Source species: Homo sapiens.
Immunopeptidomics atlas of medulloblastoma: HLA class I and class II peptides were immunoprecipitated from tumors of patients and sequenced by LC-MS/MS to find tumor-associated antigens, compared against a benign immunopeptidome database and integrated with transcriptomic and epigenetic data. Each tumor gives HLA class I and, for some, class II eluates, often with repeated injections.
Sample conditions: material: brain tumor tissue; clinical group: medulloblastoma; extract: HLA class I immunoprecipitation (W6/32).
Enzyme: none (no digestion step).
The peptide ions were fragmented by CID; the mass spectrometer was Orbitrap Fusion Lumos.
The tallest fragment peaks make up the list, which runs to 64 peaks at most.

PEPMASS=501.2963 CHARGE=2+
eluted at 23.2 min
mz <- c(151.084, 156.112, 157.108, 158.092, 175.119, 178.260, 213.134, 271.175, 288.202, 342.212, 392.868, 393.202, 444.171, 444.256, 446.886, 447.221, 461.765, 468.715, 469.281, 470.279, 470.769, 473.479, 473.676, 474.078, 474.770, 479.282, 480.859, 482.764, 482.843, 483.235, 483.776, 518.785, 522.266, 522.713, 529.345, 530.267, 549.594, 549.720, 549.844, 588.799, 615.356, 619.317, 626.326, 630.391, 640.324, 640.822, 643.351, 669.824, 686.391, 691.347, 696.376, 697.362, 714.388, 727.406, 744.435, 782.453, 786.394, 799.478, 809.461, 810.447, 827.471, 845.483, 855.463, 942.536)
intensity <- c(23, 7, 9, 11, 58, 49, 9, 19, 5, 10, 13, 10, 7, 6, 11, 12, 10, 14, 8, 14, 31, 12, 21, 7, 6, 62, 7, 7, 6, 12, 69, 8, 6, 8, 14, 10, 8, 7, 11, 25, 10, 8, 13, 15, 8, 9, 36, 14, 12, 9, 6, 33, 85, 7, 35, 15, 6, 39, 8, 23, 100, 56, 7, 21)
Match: RTNTGLALR
ID confidence: 99%
Elemental formula: C41H76N16O13
Calculated monoisotopic mass: 1000.5778 Da
Mass error: +0.3 ppm
Intensity explained: 50%
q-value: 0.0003
Order not shown by the fragments: none
Assignments:
- 827.471: b8
- 714.388: b7
- 175.119: y1
- 845.483: y8
- 799.478: a8
- 643.351: b6
- 744.435: y7
- 697.362: b7-NH3
- 810.447: b8-NH3
- 271.175: y2-NH3
- 630.391: y6
- 529.345: y5
- 626.326: b6-NH3
- 686.391: a7
- 158.092: y1-NH3
- 530.267: b5
- 615.356: a6
- 342.212: y3-NH3
- 157.108: y1-H2O
- 809.461: b8-H2O
- 727.406: y7-NH3
- 696.376: b7-H2O
- 288.202: y2